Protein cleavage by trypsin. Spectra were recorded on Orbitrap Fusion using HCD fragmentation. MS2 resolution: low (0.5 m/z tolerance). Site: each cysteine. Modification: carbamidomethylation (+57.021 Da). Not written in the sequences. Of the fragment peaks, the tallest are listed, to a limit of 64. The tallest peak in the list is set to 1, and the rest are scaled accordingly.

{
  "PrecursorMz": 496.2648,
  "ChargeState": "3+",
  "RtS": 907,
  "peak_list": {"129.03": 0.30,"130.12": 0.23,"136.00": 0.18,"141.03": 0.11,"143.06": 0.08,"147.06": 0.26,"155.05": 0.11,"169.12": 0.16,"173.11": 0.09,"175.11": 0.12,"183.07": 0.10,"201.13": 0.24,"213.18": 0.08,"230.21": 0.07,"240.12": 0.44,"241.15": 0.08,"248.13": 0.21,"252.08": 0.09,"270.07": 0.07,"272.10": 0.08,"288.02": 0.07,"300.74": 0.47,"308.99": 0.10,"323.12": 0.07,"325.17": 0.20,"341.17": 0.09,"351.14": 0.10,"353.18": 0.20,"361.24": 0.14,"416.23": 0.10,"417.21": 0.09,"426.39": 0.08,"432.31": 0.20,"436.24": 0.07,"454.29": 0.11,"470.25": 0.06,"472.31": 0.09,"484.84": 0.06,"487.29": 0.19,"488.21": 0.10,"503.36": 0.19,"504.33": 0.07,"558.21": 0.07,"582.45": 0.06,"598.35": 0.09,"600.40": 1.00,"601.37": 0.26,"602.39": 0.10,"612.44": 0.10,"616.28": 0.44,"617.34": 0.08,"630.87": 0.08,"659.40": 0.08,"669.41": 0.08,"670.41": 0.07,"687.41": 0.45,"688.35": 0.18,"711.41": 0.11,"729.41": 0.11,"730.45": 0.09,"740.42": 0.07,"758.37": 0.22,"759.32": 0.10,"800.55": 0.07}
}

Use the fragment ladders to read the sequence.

The precursor is at m/z 496.2648, its charge is 3+, and its neutral mass is 1485.773 Da.

y series read C-terminus first; origin at water plus a proton (19.018):
y1 147.06: +128.04 = K/Q
y2 248.13: +101.07 = T
y3 361.24: +113.11 = L/I
y4 432.31: +71.07 = A
y5 503.36: +71.05 = A
y6 600.40: +97.04 = P
y7 729.41: +129.01 = E
y8 800.55: +71.14 = A
Remaining mass between the last y ion and MH+: 686.23 = residues left unassigned

b series, read from the N-terminus, starting from a proton (1.007):
b? 416.23: +415.22 = residues left unassigned
b? 487.29: +71.06 = A
b? 616.28: +128.99 = E
b? 687.41: +71.13 = A
b? 758.37: +70.96 = A

That gives [415.22 Da]AEAAEPAALT(K/Q); these steps do not settle the rest. L is written for L/I.

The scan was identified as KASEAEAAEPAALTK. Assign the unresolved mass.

415.22: KASE, 415.207 by calculation
Whole peptide: calculated 1485.767 Da, measured 1485.773.

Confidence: 0.99
Matched peaks:
147.06	y1
230.21	y2-H2O
248.13	y2
270.07	b3-NH3
300.74	y6++
361.24	y3
416.23	b4
432.31	y4
436.24	y9++
470.25	b5-NH3
487.29	b5
503.36	y5
504.33	y5 iso1
582.45	y6-H2O
600.40	y6
601.37	y6 iso1
616.28	b6
617.34	b6 iso1
687.41	b7
688.35	b7 iso1
729.41	y7
740.42	b8-H2O
758.37	b8
759.32	b8 iso1
800.55	y8